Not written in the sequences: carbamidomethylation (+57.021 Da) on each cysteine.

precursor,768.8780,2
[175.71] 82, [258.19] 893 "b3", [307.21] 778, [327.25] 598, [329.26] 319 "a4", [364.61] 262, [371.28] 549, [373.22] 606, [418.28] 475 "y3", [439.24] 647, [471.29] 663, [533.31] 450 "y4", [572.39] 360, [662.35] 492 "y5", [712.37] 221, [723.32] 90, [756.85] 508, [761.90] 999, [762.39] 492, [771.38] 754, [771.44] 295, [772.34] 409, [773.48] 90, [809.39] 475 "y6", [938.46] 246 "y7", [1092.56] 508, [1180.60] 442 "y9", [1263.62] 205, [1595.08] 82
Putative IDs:
  SGIVIEEFEDRDK [very high, 99%]
Modifications: none
Chemical formula: C66H105N17O25
Calculated mass: 1535.7468 Da
Precursor error: -3.4 ppm
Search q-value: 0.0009
Protein match: Ergosterol biosynthesis protein 29 (ERG29, P40207)
Organism: Saccharomyces cerevisiae
Measured neutral mass: 1535.741 Da

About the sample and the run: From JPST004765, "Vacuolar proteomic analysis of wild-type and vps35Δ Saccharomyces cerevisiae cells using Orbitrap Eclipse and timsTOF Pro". This one is from Saccharomyces cerevisiae. Sample details: strain: BY4741; material: isolated vacuoles; genotype: wild type; time: stationary phase. Digestion of the proteins employed trypsin. Low-resolution MS/MS; allow 0.5 m/z on fragment masses.